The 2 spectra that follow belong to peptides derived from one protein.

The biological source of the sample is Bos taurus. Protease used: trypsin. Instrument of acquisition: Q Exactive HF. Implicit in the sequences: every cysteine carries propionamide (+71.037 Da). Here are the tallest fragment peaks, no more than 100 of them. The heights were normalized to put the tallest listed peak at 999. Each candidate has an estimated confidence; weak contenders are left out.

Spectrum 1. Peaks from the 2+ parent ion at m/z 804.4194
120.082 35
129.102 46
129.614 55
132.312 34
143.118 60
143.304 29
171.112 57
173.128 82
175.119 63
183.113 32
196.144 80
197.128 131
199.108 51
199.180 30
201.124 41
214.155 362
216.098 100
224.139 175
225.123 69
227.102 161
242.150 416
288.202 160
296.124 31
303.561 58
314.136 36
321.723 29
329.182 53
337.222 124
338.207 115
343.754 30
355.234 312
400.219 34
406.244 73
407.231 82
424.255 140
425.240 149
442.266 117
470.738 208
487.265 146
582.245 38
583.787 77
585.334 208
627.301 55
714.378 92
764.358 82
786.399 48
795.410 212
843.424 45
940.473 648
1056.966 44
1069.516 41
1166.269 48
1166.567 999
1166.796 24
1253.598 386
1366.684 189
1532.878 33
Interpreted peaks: 175.12 is y1 +R; 288.20 is y2 +L; 585.33 is y5 +PAE; 714.38 is y6 +E; 843.42 is y7 +E; 940.47 is y8 +P; 470.74 is y8++; 1069.52 is y9 +E; 1166.57 is y10 +P; 583.79 is y10++; 1253.60 is y11 +S; 627.30 is y11++; 1366.68 is y12 +L; 242.15 is b2 +QL; 355.23 is b3 +L; 442.27 is b4 +S; 400.22 is y3-NH3; 224.14 is b2-H2O; 225.12 is b2-NH3; 337.22 is b3-H2O; 338.21 is b3-NH3; 424.26 is b4-H2O; 425.24 is b4-NH3; 214.16 is a2; 795.41 is precursor-H2O++; 173.13 is int(LS-CO); 183.11 is int(LS-H2O); 199.11 is int(PE-CO); 201.12 is int(LS); 227.10 is int(PE); 296.12 is int(SPE-H2O); 314.14 is int(SPE)
Top candidate: QLLSPEPEEPAELR (confidence 99%)

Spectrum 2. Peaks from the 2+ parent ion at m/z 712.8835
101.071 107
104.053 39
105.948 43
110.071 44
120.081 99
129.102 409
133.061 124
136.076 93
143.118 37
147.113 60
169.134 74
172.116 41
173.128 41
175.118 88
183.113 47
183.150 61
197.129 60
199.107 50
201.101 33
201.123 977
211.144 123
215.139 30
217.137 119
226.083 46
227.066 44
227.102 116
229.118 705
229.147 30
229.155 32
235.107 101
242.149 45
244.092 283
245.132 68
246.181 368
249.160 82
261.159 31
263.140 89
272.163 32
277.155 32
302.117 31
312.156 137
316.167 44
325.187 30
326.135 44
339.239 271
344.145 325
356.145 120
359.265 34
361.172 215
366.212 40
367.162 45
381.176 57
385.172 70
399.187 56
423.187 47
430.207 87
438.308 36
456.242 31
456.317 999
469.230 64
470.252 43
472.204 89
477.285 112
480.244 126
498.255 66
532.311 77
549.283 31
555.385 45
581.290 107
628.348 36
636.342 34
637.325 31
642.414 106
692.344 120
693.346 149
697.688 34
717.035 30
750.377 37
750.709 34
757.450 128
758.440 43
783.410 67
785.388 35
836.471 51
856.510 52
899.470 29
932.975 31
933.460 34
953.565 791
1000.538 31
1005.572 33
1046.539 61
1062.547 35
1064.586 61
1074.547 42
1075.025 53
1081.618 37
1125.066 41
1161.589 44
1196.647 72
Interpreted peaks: 246.18 is y2 +KV; 359.27 is y3 +L; 456.32 is y4 +P; 555.39 is y5 +V; 642.41 is y6 +S; 757.45 is y7 +D; 856.51 is y8 +V; 953.57 is y9 +P; 477.29 is y9++; 1081.62 is y10 +Q; 1196.65 is y11 +D; 229.12 is b2 +DL; 344.15 is b3 +D; 472.20 is b4 +Q; 229.16 is y2-NH3; 438.31 is y4-H2O; 1064.59 is y10-NH3; 532.31 is y10-H2O++; 326.14 is b3-H2O; 201.12 is a2; 169.13 is int(PV-CO); 183.15 is int(PL-CO); 197.13 is int(PV); 211.14 is int(PL); 244.09 is int(DQ); 312.16 is int(PVD); 325.19 is int(QPV); 339.24 is int(PLK); 399.19 is int(PVDS); 498.26 is int(PVDSV); 101.07 is Imm-Q
Top candidate: DLDQPVDSVPLKV (confidence 99%)

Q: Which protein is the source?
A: Cadherin-16 (CDH16, Q5E9G7).

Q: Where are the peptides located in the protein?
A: QLLSPEPEEPAELR (376-389), DLDQPVDSVPLKV (815-827).

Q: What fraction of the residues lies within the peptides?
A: That is 27 of 829 residues, so 3%.